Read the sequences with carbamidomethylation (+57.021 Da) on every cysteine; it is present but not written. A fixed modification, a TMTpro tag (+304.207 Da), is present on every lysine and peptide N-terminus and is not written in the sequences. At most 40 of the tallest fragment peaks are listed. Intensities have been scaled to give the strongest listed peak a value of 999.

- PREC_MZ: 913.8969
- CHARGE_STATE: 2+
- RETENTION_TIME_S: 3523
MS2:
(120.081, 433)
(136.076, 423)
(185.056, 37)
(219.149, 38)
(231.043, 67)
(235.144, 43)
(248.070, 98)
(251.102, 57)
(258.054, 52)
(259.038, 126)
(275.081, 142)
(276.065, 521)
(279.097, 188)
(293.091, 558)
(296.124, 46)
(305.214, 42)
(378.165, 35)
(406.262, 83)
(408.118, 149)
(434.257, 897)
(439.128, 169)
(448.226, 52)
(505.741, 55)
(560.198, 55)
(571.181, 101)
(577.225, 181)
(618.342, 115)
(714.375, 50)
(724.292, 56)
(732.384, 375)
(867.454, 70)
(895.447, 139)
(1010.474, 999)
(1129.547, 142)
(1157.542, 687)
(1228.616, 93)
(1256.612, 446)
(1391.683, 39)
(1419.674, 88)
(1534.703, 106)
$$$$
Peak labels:
| m/z | ion |
|---|---|
| 120.081 | immonium F |
| 136.076 | immonium Y |
| 251.102 | int YD-CO |
| 275.081 | y2-H2O |
| 276.065 | y2-NH3 |
| 279.097 | int YD |
| 293.091 | y2 |
| 305.214 | intact tag |
| 378.165 | int VYD |
| 406.262 | a1 |
| 408.118 | y3 |
| 434.257 | b1 |
| 439.128 | int YDC |
| 571.181 | y4 |
| 577.225 | int PSNYD |
| 618.342 | b3 |
| 714.375 | b4-H2O |
| 724.292 | int PSNYDF |
| 732.384 | b4 |
| 867.454 | a5 |
| 895.447 | b5 |
| 1010.474 | b6 |
| 1129.547 | a7 |
| 1157.542 | b7 |
| 1228.616 | a8 |
| 1256.612 | b8 |
| 1391.683 | a9 |
| 1419.674 | b9 |
| 1534.703 | b10 |
Putative peptide: EPSNYDFVYDCN
Confidence: very strong
Competing matches: nothing close
Modified residues: only the fixed ones; Share of listed intensity explained: 92%; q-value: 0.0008; Protein: Engulfment and cell motility protein 1 (Elmo1, Q8BPU7); Residues: 716-727; Neutral mass: 1825.779 Da

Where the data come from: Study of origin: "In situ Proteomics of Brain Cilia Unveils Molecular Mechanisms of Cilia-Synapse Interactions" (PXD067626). The sample derives from Mus musculus. Recorded for this sample: extract: streptavidin-enriched biotinylated proteins; fraction: fraction 2. Digest: trypsin. Fragmentation mode: HCD.